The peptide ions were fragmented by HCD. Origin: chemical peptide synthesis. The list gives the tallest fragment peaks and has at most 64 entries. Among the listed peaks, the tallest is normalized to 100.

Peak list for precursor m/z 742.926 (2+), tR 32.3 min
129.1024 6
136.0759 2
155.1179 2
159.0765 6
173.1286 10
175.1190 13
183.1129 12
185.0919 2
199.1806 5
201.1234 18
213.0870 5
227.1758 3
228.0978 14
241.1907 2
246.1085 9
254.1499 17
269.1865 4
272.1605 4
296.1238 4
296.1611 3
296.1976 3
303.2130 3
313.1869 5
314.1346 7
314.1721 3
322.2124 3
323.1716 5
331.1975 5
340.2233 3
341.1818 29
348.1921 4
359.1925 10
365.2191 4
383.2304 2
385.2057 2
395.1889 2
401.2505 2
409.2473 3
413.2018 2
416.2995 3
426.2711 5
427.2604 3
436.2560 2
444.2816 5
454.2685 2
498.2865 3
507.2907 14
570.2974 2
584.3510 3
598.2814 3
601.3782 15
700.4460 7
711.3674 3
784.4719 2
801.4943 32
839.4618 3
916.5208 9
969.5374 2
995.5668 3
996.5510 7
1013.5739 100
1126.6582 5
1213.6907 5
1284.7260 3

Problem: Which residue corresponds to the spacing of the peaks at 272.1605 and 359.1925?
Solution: With a residue mass of 87.0320, serine (S) matches the gap of 87.0320.

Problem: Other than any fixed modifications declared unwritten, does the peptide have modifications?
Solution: No reportable modification.

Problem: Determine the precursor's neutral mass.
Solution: (m/z − 1.00728) × 2 = 1483.837 Da.

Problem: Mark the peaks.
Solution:
159.0765  int(SA)
173.1286  a2
175.1190  y1
183.1129  b2-H2O
185.0919  int(PD-CO)
201.1234  b2
213.0870  int(PD)
228.0978  int(SAS-H2O)
246.1085  int(SAS)
254.1499  b3-H2O
272.1605  b3
296.1238  int(PDT-H2O)
303.2130  y2
314.1346  int(PDT)
331.1975  a4
341.1818  b4-H2O
359.1925  b4
401.2505  y7²⁺
413.2018  int(SLPD)
416.2995  y3
454.2685  b5-H2O
498.2865  y9-H2O²⁺
507.2907  y9²⁺
584.3510  y5-NH3
598.2814  int(PDTVGQ)
601.3782  y5
700.4460  y6
784.4719  y7-NH3
801.4943  y7
916.5208  y8
995.5668  y9-H2O
996.5510  y9-NH3
1013.5739  y9
1126.6582  y10
1213.6907  y11
1284.7260  y12

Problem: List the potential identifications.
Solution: LSASLPDTVGQLKR
Assignment confidence: 0.99
Other candidates: n/a

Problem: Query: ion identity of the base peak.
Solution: m/z 1013.5739 is identified as y9, representing the last 9 residues (PDTVGQLKR), charge 1+.

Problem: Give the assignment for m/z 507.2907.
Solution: It is y9²⁺ at m/z 507.2907: the last 9 residues (PDTVGQLKR), charge 2+.

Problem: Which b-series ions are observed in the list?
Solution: b2, b3 and b4.